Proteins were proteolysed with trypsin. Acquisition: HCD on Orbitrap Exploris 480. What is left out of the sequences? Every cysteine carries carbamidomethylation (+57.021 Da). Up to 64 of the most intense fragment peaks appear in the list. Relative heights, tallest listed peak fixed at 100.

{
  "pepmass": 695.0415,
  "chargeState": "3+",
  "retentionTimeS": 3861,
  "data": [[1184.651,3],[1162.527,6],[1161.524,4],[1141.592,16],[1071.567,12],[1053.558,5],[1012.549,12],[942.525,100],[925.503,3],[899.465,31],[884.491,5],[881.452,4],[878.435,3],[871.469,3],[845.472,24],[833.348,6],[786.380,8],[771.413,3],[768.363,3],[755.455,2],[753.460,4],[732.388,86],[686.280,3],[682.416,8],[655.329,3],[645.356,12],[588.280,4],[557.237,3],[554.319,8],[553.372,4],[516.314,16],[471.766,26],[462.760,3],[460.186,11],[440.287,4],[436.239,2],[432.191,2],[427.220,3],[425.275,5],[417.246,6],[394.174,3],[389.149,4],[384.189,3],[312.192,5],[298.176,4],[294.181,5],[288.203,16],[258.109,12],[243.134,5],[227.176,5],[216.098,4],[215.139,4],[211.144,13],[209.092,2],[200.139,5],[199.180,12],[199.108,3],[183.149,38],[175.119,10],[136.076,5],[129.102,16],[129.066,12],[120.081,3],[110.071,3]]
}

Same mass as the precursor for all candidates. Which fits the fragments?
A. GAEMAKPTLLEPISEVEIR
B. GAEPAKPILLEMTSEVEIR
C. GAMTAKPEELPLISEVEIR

Option A. Tally of matched b and y ions: 20 for A, 8 for B and 10 for C.

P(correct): 99%
What each peak is:
ion	m/z
b2	129.066
y1	175.119
internal PI-28	183.149
internal PT	199.108
internal AK	200.139
internal PI	211.144
internal TL	215.139
internal LE	243.134
b3	258.109
y2	288.203
internal PTL-18	294.181
internal PIS	298.176
internal PTL	312.192
b4	389.149
y3	417.246
internal PTLL	425.275
internal EPIS	427.220
a5	432.191
internal KPTL	440.287
b5	460.186
y8-18^2	462.760
y8^2	471.766
y4	516.314
internal PTLLE	554.319
b6	588.280
y5	645.356
internal PISEVE	655.329
y6	732.388
b8-18	768.363
b8	786.380
y7	845.472
a9	871.469
b9-18	881.452
b9	899.465
y8-17	925.503
y8	942.525
b10	1012.549
y9-18	1053.558
y9	1071.567
b11	1141.592
y10	1184.651
Probably mixed in: LITNIFEYCSK, charge 2, m/z 694.35; its peaks: b2 227.176, y3 394.174, y4 557.237, y5 686.280, y6 833.348, y9 1161.524